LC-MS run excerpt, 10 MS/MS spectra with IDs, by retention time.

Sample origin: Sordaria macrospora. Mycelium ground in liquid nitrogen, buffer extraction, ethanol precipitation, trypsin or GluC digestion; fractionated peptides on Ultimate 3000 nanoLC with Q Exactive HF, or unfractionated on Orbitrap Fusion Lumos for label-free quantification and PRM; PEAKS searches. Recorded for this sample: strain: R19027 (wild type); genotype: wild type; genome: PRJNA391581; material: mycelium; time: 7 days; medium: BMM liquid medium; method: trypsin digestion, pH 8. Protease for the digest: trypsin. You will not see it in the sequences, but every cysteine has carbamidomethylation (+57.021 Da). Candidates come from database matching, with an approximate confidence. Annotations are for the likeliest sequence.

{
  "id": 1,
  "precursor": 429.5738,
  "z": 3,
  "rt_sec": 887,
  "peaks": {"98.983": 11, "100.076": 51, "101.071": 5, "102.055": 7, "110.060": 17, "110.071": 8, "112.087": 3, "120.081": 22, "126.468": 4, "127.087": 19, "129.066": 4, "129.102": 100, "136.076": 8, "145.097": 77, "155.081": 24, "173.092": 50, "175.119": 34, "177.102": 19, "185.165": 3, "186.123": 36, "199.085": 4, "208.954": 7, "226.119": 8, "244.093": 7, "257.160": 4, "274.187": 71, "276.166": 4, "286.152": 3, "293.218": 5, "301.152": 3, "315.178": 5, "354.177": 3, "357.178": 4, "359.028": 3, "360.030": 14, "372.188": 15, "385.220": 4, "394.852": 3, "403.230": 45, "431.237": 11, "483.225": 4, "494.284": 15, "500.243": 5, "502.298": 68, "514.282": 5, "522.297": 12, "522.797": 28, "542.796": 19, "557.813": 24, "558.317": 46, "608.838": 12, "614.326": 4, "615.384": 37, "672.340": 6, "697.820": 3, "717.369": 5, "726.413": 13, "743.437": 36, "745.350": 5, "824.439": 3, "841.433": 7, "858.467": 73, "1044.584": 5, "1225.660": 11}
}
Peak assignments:
ion	m/z
y_1+ +R	175.119
y_2+ +V	274.187
y_3+ +E	403.230
y_4+ +V	502.298
y_5+ +L	615.384
y_6+ +Q	743.437
y_7+ +D	858.467
y_9++ +GK	522.297
y_10++ +A	557.813
b_2+ +AT	173.092
b_4+ +AG	301.152
y_2-NH3+	257.160
y_3-H2O+	385.220
y_6-NH3+	726.413
b_2-H2O+	155.081
b_3-H2O+	226.119
a_2+	145.097
internal AG	129.066
internal GK	186.123
internal DQ	244.093
internal DQL	357.178
internal KDQ	372.188
Q immonium	101.071
E immonium	102.055
R-NH3 immonium	112.087
ID: ATAGKDQLVEVR
Probability: 0.99
Calculated mass: 1285.6990 Da
Precursor mass error: +0.4 ppm
Matched intensity: 57%

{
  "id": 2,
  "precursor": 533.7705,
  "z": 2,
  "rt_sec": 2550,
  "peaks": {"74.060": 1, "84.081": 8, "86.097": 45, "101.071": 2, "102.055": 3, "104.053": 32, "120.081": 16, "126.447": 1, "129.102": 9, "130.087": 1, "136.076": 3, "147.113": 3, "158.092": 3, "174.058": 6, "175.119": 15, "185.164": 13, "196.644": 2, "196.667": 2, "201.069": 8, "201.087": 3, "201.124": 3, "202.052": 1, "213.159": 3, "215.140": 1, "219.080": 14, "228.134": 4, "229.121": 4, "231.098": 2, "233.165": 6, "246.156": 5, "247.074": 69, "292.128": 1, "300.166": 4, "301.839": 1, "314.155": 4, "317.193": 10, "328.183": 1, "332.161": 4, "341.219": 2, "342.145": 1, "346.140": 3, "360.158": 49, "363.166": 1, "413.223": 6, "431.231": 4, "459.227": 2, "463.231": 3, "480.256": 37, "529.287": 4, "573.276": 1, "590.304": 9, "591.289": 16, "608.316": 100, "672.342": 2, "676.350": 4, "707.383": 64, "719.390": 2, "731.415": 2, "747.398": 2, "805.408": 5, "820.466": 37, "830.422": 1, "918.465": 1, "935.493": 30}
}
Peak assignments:
ion	m/z
y_1+ +R	175.119
y_2+ +A	246.156
y_3+ +A	317.193
y_4+ +Y	480.256
y_5+ +Q	608.316
y_6+ +V	707.383
y_7+ +L	820.466
y_8+ +D	935.493
b_2+ +MD	247.074
b_3+ +L	360.158
b_4+ +V	459.227
y_1-NH3+	158.092
y_3-NH3+	300.166
y_4-NH3+	463.231
y_5-NH3+	591.289
y_8-NH3+	918.465
b_3-H2O+	342.145
a_2+	219.080
a_3+	332.161
a_4+	431.231
internal LV-CO	185.164
internal LV	213.159
internal VQ	228.134
internal QY	292.128
internal LVQ	341.219
internal QYA	363.166
L/I immonium	86.097
Q immonium	101.071
M immonium	104.053
Y immonium	136.076
ID: MDLVQYAAR
Probability: 0.99
Calculated mass: 1065.5277 Da
Precursor mass error: -1.2 ppm
Matched intensity: 82%

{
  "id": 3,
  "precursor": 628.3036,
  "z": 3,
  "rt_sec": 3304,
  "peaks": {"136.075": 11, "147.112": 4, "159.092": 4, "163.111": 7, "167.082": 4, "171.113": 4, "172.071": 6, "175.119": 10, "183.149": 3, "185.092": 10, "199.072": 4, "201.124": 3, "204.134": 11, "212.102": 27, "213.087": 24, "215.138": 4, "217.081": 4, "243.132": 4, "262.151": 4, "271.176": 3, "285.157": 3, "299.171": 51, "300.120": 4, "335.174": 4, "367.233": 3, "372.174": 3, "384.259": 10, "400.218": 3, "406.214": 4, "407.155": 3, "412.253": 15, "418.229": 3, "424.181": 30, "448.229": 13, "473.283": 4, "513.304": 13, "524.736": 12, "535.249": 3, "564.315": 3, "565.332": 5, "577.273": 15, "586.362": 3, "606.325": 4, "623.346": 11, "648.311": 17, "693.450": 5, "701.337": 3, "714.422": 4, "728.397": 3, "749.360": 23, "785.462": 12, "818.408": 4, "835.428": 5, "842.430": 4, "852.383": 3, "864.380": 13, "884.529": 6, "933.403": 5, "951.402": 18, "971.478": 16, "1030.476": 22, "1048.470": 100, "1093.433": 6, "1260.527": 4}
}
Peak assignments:
ion	m/z
y_1+ +R	175.119
y_2+ +S	262.151
y_3+ +W	448.229
y_4+ +E	577.273
y_5+ +A	648.311
y_6+ +T	749.360
y_7+ +D	864.380
y_8+ +S	951.402
y_9+ +P	1048.470
y_9++	524.736
y_11+ +PD	1260.527
b_2+ +IG	171.113
b_3+ +Q	299.171
b_4+ +L	412.253
b_6+ +PN	623.346
b_8+ +PD	835.428
y_7-NH3++	424.181
y_8-H2O+	933.403
y_9-H2O+	1030.476
b_6-NH3+	606.325
b_8-NH3+	818.408
a_3+	271.176
a_4+	384.259
internal PS-H2O	167.082
internal PS	185.092
internal DT-H2O	199.072
internal PN	212.102
internal PD	213.087
internal DT	217.081
internal DPS	300.120
W immonium	159.092
ID: IGQLPNPDPSDTAEWSR
Probability: 0.99
Calculated mass: 1881.8857 Da
Precursor mass error: +1.7 ppm
Matched intensity: 74%
Probable co-eluting peptide: NGLENYAFSLK [z=2] - y_1+ 147.112, b_2+ 172.071, b_3+ 285.157, y_5+ 565.332, y_6+ 728.397, y_8+ 971.478

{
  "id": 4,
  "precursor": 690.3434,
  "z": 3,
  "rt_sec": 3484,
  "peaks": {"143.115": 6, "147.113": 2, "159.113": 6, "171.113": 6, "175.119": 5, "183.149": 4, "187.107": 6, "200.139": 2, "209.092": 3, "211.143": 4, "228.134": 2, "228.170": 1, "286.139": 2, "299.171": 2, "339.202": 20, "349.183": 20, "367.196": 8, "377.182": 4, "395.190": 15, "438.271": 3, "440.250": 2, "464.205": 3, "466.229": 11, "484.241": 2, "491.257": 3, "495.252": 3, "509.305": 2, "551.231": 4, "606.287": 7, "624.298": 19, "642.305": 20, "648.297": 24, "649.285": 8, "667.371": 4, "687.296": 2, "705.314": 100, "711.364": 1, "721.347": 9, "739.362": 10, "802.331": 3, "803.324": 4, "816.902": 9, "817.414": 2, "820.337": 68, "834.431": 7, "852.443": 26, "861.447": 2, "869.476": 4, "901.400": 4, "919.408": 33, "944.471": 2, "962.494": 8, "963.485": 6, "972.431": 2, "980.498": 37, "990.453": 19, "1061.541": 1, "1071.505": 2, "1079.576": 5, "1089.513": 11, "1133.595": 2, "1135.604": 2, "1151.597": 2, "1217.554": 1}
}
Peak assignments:
ion	m/z
y_1+ +R	175.119
y_3+ +SS	349.183
y_4+ +D	464.205
y_6+ +PS	648.297
y_7+ +G	705.314
y_8+ +D	820.337
y_9+ +V	919.408
y_10+ +A	990.453
y_11+ +V	1089.513
y_12+ +Q	1217.554
b_5+	484.241
b_7+ +GT	642.305
b_8+ +P	739.362
b_9+ +L	852.443
b_10+ +Q	980.498
b_11+ +V	1079.576
y_7-H2O+	687.296
y_8-H2O+	802.331
y_8-NH3+	803.324
y_9-H2O+	901.400
y_10-H2O+	972.431
y_11-H2O+	1071.505
b_2-H2O+	209.092
b_4-H2O+	395.190
b_5-H2O+	466.229
b_7-H2O+	624.298
b_8-H2O+	721.347
b_9-H2O+	834.431
b_10-H2O+	962.494
b_10-NH3+	963.485
b_12-NH3+	1133.595
a_3+	286.139
a_8+	711.364
internal SV-CO	159.113
internal VA	171.113
internal PL-CO	183.149
internal SV	187.107
internal QV-CO	200.139
internal PL	211.143
internal QV	228.134
internal QVA	299.171
internal PLQ	339.202
internal PLQV	438.271
internal TPLQ	440.250
internal PLQVA	509.305
ID: EPSVAGTPLQVAVDGPSDSSR
Probability: 0.99
Calculated mass: 2068.0073 Da
Precursor mass error: +0.5 ppm
Matched intensity: 88%

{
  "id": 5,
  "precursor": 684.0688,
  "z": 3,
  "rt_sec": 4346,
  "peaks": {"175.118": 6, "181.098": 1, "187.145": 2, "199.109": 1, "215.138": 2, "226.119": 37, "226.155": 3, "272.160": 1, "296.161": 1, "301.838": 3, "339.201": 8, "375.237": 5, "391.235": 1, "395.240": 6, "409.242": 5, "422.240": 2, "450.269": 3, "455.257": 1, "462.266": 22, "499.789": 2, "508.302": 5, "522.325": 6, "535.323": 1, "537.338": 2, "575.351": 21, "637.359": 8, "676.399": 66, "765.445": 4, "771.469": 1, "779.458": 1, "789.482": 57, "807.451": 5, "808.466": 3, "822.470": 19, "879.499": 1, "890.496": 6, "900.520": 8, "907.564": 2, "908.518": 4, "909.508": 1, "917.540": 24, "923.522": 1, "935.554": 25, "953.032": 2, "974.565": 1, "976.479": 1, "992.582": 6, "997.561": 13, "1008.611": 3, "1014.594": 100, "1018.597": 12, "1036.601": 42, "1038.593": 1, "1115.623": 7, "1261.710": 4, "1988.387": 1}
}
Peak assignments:
ion	m/z
y_1+ +R	175.118
y_3+ +SI	375.237
y_4+ +S	462.266
y_5+ +L	575.351
y_6+ +T	676.399
y_7+ +I	789.482
y_7++	395.240
y_8+ +Q	917.540
y_9+ +P	1014.594
b_2+ +KP	226.155
b_5+ +PTI	537.338
b_7+ +ID	765.445
b_8+ +G	822.470
b_9+ +L	935.554
b_10+ +T	1036.601
b_12+ +PQ	1261.710
y_7-H2O+	771.469
y_8-NH3+	900.520
y_8-H2O++	450.269
y_9-NH3+	997.561
y_18-NH3++	953.032
b_10-H2O+	1018.597
a_9+	907.564
a_10+	1008.611
internal PT-H2O	181.098
internal TI-CO	187.145
internal PT	199.109
internal TI	215.138
internal PQ	226.119
internal GLT	272.160
internal PPT	296.161
internal PQI	339.201
internal PPTI	409.242
internal PPTII	522.325
internal PPTIID	637.359
ID: KPPTIIDGLTPQITLSSIR
Probability: 0.99
Calculated mass: 2049.1834 Da
Precursor mass error: +0.6 ppm
Matched intensity: 90%

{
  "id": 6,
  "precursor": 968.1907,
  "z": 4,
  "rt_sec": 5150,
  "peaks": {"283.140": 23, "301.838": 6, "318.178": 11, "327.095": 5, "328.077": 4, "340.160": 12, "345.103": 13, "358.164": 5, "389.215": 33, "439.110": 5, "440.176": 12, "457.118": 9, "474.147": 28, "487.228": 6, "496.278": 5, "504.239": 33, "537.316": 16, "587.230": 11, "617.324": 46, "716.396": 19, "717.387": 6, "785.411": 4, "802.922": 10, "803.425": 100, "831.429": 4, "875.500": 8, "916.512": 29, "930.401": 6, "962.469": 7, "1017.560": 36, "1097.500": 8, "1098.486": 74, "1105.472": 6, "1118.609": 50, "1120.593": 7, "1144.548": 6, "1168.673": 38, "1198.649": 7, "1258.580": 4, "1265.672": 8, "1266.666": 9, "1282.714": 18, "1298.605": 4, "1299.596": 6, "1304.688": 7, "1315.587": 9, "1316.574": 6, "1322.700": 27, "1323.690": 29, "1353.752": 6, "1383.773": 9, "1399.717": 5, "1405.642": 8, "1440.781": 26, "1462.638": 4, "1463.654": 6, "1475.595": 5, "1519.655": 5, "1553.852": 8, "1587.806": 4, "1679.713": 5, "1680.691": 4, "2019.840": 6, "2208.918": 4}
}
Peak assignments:
ion	m/z
y_3+ +GNK	318.178
y_4+ +A	389.215
y_5+ +D	504.239
y_6+ +I	617.324
y_7+ +V	716.396
y_8+ +S	803.425
y_9+ +L	916.512
y_10+ +T	1017.560
y_11+ +T	1118.609
y_12+ +F	1265.672
y_13+ +G	1322.700
y_16++ +PGQ	802.922
y_17++ +G	831.429
b_3+ +DND	345.103
b_4+ +E	474.147
b_5+ +L	587.230
b_19+	2208.918
y_8-H2O+	785.411
y_13-H2O+	1304.688
y_16-NH3+	1587.806
b_3-H2O+	327.095
b_3-NH3+	328.077
b_4-NH3+	457.118
internal PGQ	283.140
internal GPGQ	340.160
internal DEL	358.164
internal PGQGF	487.228
y_12+ 13C	1266.666
ID: DNDELCGPYEVHSSWSGQFGPGQGFTTLSVIDAGNK
Probability: 0.90
Calculated mass: 3868.7275 Da
Precursor mass error: +1.6 ppm
Matched intensity: 59%

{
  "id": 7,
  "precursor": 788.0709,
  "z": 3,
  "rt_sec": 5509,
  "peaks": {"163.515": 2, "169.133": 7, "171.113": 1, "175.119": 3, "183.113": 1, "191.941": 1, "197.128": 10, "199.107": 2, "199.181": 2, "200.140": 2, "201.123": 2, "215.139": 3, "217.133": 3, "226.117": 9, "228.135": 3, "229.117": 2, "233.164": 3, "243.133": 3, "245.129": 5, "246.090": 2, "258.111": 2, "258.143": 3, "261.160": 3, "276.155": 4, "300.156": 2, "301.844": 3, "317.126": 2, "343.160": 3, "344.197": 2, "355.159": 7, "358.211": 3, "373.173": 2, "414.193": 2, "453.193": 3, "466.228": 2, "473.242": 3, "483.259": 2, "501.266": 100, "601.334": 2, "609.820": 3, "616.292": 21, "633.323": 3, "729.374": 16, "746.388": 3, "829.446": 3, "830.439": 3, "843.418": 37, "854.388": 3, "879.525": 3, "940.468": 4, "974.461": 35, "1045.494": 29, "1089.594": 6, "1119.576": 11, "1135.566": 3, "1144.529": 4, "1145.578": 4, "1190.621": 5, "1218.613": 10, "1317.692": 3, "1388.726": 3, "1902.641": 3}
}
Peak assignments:
ion	m/z
y_2+ +EK	276.155
y_4+ +PQ	501.266
y_5+ +D	616.292
y_6+ +I	729.374
y_7+ +N	843.418
y_8+ +M	974.461
y_9+ +A	1045.494
b_2+ +VP	197.128
b_3+ +F	344.197
b_7+	829.446
b_9+ +FL	1089.594
b_10++ +E	609.820
b_11+ +V	1317.692
b_12+ +A	1388.726
y_2-H2O+	258.143
y_4-H2O+	483.259
a_2+	169.133
internal VA	171.113
internal NI-CO	200.140
internal LD-CO	201.123
internal LE-CO	215.139
internal PF-CO	217.133
internal PQ	226.117
internal NI	228.135
internal LD	229.117
internal FL-CO	233.164
internal LE	243.133
internal PF	245.129
internal MN	246.090
internal FL	261.160
internal EVA	300.156
internal AMN	317.126
internal NID	343.160
internal PQE	355.159
internal PFL	358.211
internal DKE	373.173
internal PFLD	473.242
internal PFLDK	601.334
ID: VPFLDKEFLEVAMNIDPQEK
Probability: 0.99
Calculated mass: 2361.1926 Da
Precursor mass error: -0.7 ppm
Matched intensity: 81%

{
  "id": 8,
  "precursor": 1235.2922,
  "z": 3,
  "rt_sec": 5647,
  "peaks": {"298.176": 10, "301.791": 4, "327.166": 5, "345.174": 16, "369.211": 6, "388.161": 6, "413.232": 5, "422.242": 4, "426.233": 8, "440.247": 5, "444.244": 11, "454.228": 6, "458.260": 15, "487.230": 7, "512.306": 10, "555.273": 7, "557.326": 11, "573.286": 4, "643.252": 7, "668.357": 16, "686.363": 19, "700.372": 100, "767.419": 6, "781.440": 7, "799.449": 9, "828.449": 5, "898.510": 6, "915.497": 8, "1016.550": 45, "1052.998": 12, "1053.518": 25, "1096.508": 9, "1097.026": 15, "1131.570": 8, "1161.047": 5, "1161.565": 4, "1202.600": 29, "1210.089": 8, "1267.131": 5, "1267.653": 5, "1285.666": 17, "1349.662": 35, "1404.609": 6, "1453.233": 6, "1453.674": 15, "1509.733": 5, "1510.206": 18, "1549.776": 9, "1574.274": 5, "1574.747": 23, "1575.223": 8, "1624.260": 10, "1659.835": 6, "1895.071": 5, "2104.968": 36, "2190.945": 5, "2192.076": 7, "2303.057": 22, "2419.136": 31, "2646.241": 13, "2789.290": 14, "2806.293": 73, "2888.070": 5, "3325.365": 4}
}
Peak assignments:
ion	m/z
y_6+	700.372
y_7+ +K	828.449
y_8+ +S	915.497
y_9+ +T	1016.550
y_10+ +D	1131.570
y_11+ +A	1202.600
y_12+ +F	1349.662
y_14+ +SL	1549.776
y_19+	2104.968
y_19++	1052.998
y_20+ +S	2192.076
y_20++	1096.508
y_22+ +VQ	2419.136
y_22++	1210.089
y_24+ +NI	2646.241
y_25+ +C	2806.293
y_27++ +LV	1509.733
y_28++ +E	1574.274
b_5+	458.260
b_6+ +V	557.326
b_7+ +E	686.363
b_8+ +L	799.449
b_9+ +V	898.510
b_12+ +CNI	1285.666
y_21-NH3+	2303.057
y_25-NH3+	2789.290
b_3-H2O+	298.176
b_4-H2O+	369.211
b_5-H2O+	440.247
b_7-H2O+	668.357
b_8-H2O+	781.440
b_12-H2O+	1267.653
internal TTAA	345.174
internal CNI	388.161
internal LVCN	487.230
internal PEEAES	643.252
ID: ITTAAVELVCNIVQSPEEAESLFADTSKPQAQTR
Probability: 0.90
Calculated mass: 3702.8411 Da
Precursor mass error: +3.7 ppm
Matched intensity: 73%

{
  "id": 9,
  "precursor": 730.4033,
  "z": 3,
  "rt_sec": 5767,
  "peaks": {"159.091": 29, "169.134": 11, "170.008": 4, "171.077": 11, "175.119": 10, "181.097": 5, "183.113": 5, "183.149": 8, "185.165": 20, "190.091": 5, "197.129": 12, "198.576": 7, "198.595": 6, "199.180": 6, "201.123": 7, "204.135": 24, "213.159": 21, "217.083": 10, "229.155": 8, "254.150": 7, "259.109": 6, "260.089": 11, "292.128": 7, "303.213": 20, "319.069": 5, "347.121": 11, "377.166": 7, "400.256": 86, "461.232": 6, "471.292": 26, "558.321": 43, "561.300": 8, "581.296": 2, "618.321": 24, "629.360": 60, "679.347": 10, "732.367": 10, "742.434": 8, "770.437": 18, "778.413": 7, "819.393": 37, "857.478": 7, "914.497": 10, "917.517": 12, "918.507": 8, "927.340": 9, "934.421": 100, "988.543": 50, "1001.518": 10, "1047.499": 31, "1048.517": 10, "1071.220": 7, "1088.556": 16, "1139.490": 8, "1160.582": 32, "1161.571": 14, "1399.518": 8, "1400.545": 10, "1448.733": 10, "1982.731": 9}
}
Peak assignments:
ion	m/z
y_2+ +GK	204.135
y_4+ +PV	400.256
y_5+ +A	471.292
y_6+ +S	558.321
y_7+ +A	629.360
y_8+ +I	742.434
y_9+ +D	857.478
y_10+ +G	914.497
y_11+ +S	1001.518
y_12+ +S	1088.556
b_2+ +VP	197.129
b_7+	770.437
b_8+ +F	917.517
b_9+ +A	988.543
a_2+	169.134
internal PVG	254.150
internal SGD	260.089
internal SSGD	347.121
internal PSYLFA	679.347
ID: VPIPSYLFALSSGDIASAPVGK
Probability: 0.99
Calculated mass: 2188.1780 Da
Precursor mass error: +4.6 ppm
Matched intensity: 44%

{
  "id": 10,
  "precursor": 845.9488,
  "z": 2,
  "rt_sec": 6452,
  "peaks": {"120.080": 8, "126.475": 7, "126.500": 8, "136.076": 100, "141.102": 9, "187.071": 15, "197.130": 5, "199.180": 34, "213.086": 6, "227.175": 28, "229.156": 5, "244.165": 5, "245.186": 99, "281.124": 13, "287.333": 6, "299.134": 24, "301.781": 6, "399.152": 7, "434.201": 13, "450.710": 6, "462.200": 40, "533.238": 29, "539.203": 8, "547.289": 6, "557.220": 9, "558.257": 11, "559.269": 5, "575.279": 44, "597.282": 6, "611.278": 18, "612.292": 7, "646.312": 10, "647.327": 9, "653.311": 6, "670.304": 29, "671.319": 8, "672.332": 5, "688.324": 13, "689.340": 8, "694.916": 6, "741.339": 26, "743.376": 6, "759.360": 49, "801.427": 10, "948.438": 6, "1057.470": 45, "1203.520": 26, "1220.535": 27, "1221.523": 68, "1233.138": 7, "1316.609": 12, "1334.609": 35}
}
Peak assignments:
ion	m/z
y_2+ +LL	245.186
b_7+	688.324
b_8+ +A	759.360
b_11+ +PSN	1057.470
b_12+ +Y	1220.535
y_2-H2O+	227.175
b_2-H2O+	213.086
b_4-H2O+	399.152
b_6-H2O+	557.220
b_7-H2O+	670.304
b_8-H2O+	741.339
b_12-NH3+	1203.520
b_13-NH3+	1316.609
internal GE	187.071
internal PSN-H2O	281.124
internal PSN	299.134
internal PSNY	462.200
internal PSNYL	575.279
Y immonium	136.076
ID: ETGETGIAPSNYLILL
Probability: 0.90
Calculated mass: 1689.8825 Da
Precursor mass error: +0.3 ppm
Matched intensity: 61%